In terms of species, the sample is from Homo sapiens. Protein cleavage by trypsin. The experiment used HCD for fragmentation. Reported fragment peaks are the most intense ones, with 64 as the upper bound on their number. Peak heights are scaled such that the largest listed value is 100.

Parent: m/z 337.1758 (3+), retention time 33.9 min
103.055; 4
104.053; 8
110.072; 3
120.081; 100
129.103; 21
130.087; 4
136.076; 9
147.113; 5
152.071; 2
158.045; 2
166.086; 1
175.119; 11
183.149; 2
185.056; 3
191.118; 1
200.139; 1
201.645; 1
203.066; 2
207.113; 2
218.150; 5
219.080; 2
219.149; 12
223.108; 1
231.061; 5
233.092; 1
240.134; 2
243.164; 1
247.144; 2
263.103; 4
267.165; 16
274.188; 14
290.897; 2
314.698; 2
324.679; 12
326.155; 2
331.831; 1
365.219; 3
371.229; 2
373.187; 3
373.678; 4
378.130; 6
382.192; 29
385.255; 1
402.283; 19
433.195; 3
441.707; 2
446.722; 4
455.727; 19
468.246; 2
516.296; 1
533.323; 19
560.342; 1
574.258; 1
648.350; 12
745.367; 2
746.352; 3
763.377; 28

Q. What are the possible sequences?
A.
* VFN(+0.98)DMKVR | near certain, 99%

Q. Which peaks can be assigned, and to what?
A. 104.053 Imm-M, 120.081 Imm-F, 175.119 y1, 201.645 y3++, 203.066 int. N(+0.98)D-CO, 219.149 a2, 231.061 int. N(+0.98)D, 247.144 b2, 263.103 int. FN(+0.98), 267.165 y4++, 274.188 y2, 324.679 y5++, 373.187 y6-H2O++, 373.678 y6-NH3++, 378.130 int. FN(+0.98)D, 382.192 y6++, 385.255 y3-NH3, 402.283 y3, 446.722 y7-H2O++, 455.727 y7++, 516.296 y4-NH3, 533.323 y4, 648.350 y5, 745.367 y6-H2O, 746.352 y6-NH3, 763.377 y6

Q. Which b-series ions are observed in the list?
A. b2.